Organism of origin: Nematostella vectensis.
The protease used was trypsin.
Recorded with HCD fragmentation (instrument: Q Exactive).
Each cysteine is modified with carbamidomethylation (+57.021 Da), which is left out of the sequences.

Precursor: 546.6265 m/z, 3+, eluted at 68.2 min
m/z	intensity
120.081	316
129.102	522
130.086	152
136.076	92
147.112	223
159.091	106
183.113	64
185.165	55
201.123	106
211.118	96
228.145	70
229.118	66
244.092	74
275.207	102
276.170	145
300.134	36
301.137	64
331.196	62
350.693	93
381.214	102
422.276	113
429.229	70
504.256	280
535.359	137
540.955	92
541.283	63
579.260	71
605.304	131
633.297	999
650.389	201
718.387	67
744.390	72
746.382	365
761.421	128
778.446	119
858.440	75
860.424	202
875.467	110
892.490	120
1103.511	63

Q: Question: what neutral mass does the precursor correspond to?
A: 1636.858 Da [(m/z − 1.00728) × 3].

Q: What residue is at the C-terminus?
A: It is lysine (K).

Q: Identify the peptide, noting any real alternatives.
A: ARFEELNQDLFKK
Confidence: high
Could also be: -

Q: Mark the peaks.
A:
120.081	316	F immonium
129.102	522	y1-H2O
130.086	152	y1-NH3
136.076	92	n/a
147.112	223	y1
159.091	106	n/a
183.113	64	n/a
185.165	55	n/a
201.123	106	int(DL-CO)
211.118	96	b2-NH3
228.145	70	b2
229.118	66	int(DL)
244.092	74	int(QD)
275.207	102	y2
276.170	145	int(FK)
300.134	36	n/a
301.137	64	n/a
331.196	62	n/a
350.693	93	n/a
381.214	102	y6-NH3++
422.276	113	y3
429.229	70	n/a
504.256	280	b4
535.359	137	y4
540.955	92	p-NH3+++
541.283	63	n/a
579.260	71	n/a
605.304	131	a5
633.297	999	b5
650.389	201	y5
718.387	67	a6
744.390	72	n/a
746.382	365	b6
761.421	128	y6-NH3
778.446	119	y6
858.440	75	n/a
860.424	202	b7
875.467	110	y7-NH3
892.490	120	y7
1103.511	63	b9

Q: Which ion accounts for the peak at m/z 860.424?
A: m/z 860.424 is labelled b7, which refers to the first 7 residues (ARFEELN), charge 1+.

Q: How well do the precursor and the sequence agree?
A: m/z (calc) = 546.6264; error = +0.2 ppm.

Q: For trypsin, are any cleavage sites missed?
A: Uncut after R2 and K12; total 2.

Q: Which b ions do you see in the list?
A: b2, b4, b5, b6, b7 and b9.